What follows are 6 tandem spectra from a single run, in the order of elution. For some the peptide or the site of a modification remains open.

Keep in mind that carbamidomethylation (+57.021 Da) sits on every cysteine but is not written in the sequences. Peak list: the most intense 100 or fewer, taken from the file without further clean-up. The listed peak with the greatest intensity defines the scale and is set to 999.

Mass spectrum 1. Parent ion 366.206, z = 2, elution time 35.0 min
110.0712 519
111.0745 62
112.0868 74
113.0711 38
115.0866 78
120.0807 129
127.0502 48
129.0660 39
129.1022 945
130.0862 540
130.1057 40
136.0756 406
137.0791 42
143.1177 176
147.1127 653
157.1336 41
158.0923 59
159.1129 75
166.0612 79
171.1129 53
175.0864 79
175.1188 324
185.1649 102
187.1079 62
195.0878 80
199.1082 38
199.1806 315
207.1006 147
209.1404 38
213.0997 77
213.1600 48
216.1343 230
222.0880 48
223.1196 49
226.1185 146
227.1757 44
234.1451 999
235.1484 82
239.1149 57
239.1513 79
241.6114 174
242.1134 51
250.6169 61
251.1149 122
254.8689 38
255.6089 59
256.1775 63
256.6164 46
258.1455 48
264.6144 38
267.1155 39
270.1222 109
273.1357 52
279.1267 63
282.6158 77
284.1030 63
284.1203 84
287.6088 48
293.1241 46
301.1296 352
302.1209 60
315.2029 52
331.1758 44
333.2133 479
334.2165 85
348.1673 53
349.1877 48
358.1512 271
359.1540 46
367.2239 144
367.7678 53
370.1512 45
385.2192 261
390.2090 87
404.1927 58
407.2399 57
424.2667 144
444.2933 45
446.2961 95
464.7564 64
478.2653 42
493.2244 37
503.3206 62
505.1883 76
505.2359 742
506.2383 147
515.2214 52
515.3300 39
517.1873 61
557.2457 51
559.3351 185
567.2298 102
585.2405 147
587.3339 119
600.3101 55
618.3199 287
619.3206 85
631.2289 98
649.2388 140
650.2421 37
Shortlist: no reliable match
A peptide near this m/z would explain some peaks: YHGM(ox)SGIVSK, charge 3, m/z 365.51; its peaks: 147.11 y1 | 234.15 y2 | 301.13 b2 | 333.21 y3 | 358.15 b3 | 446.30 y4 | 503.32 y5 | 505.19 b4 | 649.24 b6

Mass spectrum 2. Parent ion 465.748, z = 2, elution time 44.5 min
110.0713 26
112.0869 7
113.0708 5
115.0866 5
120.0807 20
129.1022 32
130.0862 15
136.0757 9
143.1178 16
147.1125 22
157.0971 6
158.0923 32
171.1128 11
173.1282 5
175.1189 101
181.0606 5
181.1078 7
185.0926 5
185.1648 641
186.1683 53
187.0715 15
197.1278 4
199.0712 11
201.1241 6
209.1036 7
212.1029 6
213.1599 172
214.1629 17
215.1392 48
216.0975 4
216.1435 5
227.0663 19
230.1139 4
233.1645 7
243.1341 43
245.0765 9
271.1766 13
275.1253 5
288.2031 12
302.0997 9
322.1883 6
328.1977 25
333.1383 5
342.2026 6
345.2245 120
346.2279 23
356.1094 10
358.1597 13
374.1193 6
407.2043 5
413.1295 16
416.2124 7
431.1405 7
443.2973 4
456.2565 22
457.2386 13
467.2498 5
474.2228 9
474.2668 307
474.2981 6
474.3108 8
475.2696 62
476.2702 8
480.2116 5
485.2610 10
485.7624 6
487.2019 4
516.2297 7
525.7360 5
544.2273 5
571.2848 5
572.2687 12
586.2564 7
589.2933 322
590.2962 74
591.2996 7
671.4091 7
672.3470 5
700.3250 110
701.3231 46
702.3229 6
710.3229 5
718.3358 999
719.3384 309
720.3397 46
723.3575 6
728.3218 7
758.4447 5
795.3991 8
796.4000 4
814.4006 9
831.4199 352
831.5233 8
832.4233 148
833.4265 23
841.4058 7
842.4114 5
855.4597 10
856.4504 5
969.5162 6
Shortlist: {"VLEDEGLR": "99%"}
Calculated mass: 929.4818 Da
Bonds covered: 7 of 7
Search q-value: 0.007
Assigned peaks: 175.12 y1 | 288.20 y2 | 345.22 y3 | 474.27 y4 | 589.29 y5 | 718.34 y6 | 831.42 y7 | 416.21 y7++ | 213.16 b2 | 342.20 b3 | 158.09 y1-NH3 | 271.18 y2-NH3 | 328.20 y3-NH3 | 456.26 y4-H2O | 571.28 y5-H2O | 572.27 y5-NH3 | 700.33 y6-H2O | 814.40 y7-NH3 | 407.20 y7-H2O++ | 185.16 a2 | 457.24 p-NH3++ | 143.12 GL-CO internal | 171.11 GL internal | 187.07 EG internal | 215.14 LE-CO internal | 227.07 ED-H2O internal | 243.13 LE internal | 245.08 ED internal | 302.10 DEG internal | 356.11 EDE-H2O internal | 358.16 LED internal | 374.12 EDE internal | 431.14 EDEG internal | 487.20 LEDE internal | 112.09 imm(R-NH3) | 186.17 a2 isotope | 214.16 b2 isotope | 216.14 LE-CO internal isotope | 346.23 y3 isotope | 475.27 y4 isotope | 476.27 y4 2nd isotope | 590.30 y5 isotope | 591.30 y5 2nd isotope | 701.32 y6-H2O isotope | 702.32 y6-H2O 2nd isotope | 719.34 y6 isotope | 720.34 y6 2nd isotope | 832.42 y7 isotope | 833.43 y7 2nd isotope

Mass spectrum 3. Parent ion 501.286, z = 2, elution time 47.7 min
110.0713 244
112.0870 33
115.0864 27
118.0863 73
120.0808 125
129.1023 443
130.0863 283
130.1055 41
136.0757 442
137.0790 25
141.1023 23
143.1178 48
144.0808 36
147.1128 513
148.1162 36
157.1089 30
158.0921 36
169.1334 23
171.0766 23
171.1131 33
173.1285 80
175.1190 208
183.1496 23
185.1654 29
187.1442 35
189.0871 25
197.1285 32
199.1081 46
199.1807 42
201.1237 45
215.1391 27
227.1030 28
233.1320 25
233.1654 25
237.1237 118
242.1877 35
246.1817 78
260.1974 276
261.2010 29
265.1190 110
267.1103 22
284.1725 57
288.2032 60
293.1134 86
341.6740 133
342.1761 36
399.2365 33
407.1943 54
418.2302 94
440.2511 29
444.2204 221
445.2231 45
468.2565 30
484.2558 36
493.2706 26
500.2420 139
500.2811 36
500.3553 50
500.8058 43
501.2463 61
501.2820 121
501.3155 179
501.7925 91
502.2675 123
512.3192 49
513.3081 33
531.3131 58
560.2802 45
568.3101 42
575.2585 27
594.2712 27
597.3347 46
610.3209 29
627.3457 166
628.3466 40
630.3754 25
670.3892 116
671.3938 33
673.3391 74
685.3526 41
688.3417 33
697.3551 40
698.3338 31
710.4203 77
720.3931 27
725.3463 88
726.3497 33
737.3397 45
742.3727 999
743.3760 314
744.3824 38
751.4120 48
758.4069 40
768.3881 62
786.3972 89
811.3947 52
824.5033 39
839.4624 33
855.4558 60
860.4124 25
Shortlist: {"RELIDDIK": "70%"}
Assigned peaks: 147.11 y1 | 260.20 y2 | 399.24 b3 | 512.32 b4 | 627.35 b5 | 742.37 b6 | 855.46 b7 | 129.10 y1-H2O | 130.09 y1-NH3 | 242.19 y2-H2O | 610.32 b5-NH3 | 725.35 b6-NH3 | 501.28 p++ | 112.09 imm(R-NH3) | 130.11 y1-H2O isotope | 148.12 y1 isotope | 261.20 y2 isotope | 628.35 b5 isotope | 726.35 b6-NH3 isotope | 743.38 b6 isotope | 744.38 b6 2nd isotope

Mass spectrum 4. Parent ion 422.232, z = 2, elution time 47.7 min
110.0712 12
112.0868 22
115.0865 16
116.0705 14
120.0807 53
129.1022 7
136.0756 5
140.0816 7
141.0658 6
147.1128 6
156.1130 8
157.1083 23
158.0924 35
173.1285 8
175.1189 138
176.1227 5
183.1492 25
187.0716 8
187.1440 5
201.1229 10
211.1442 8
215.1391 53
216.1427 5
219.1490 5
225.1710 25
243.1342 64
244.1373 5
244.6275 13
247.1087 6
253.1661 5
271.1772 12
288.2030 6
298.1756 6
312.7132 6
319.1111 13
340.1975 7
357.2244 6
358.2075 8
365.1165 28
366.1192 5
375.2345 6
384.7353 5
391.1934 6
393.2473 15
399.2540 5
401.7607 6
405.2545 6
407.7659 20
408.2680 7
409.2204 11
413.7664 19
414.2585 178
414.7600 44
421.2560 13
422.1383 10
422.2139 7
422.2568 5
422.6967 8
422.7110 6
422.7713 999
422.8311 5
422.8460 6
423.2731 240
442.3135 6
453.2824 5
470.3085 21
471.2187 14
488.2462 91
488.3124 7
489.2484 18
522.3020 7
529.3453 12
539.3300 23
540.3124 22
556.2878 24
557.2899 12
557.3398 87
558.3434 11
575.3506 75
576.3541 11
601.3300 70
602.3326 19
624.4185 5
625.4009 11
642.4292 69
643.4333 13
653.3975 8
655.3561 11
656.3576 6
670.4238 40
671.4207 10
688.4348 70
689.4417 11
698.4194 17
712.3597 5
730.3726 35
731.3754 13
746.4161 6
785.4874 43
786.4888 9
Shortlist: {"IELPSER": "95%"}
Calculated mass: 842.4498 Da
Bonds covered: 5 of 6
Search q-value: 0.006
Assigned peaks: 175.12 y1 | 391.19 y3 | 488.25 y4 | 244.63 y4++ | 601.33 y5 | 730.37 y6 | 243.13 b2 | 157.11 y1-H2O | 158.09 y1-NH3 | 471.22 y4-NH3 | 712.36 y6-H2O | 215.14 a2 | 298.18 LPS internal | 112.09 imm(R-NH3) | 176.12 y1 isotope | 216.14 a2 isotope | 244.14 b2 isotope | 489.25 y4 isotope | 602.33 y5 isotope | 731.38 y6 isotope
Apparently also in the isolation window: RISLSIR, charge 2, m/z 422.77; its peaks: 288.20 y2 | 357.22 b3 | 375.23 y3 | 470.31 b4 | 557.34 b5 | 575.35 y5 | 670.42 b6 | 688.43 y6

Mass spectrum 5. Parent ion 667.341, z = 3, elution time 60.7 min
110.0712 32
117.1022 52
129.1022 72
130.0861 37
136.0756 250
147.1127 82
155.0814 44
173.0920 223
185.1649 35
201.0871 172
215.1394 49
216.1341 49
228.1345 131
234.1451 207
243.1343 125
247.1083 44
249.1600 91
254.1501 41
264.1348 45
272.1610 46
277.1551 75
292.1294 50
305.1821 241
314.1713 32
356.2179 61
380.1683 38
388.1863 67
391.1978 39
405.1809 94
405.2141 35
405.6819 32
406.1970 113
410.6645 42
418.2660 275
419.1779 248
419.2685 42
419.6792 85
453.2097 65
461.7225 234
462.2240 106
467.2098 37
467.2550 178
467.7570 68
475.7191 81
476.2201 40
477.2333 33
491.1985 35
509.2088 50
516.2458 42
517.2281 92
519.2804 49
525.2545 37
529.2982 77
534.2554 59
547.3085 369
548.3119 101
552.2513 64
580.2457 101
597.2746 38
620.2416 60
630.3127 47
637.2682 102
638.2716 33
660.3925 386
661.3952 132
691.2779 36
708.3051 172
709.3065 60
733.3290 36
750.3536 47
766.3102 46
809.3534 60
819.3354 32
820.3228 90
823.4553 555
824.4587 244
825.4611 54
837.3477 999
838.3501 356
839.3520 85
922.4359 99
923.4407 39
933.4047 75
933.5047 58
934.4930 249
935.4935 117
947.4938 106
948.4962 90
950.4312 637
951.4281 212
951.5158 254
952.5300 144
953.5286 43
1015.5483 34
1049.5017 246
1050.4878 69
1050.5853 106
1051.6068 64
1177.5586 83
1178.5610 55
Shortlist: unknown

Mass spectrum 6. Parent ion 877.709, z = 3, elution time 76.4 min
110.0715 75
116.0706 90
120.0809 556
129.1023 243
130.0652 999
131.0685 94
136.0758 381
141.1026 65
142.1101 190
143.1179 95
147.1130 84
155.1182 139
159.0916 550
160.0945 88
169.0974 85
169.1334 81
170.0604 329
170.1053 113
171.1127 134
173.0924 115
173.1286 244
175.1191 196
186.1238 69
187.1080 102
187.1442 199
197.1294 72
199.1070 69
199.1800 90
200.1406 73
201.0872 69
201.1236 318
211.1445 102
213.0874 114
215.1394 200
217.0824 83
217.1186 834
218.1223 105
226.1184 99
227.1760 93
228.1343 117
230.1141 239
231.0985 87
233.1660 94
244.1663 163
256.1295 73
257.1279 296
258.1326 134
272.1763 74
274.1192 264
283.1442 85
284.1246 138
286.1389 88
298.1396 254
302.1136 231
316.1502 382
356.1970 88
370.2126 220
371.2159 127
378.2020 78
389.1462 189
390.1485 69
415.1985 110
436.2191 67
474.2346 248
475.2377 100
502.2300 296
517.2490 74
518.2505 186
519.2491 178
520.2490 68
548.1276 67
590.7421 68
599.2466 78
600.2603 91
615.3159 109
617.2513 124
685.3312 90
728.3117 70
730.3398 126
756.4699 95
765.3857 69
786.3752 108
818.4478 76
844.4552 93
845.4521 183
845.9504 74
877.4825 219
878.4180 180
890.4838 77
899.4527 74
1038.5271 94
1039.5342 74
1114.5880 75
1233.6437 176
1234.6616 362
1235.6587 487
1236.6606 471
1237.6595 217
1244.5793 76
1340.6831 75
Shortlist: none found

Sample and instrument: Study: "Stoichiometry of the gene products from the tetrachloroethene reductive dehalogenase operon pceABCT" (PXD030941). Material from Dehalobacter restrictus was analysed. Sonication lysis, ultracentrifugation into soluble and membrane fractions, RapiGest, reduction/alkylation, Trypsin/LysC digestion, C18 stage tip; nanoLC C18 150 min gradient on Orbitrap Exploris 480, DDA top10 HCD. The digestion used trypsin. Fragmentation was carried out by HCD, with Orbitrap Exploris 480 as the instrument.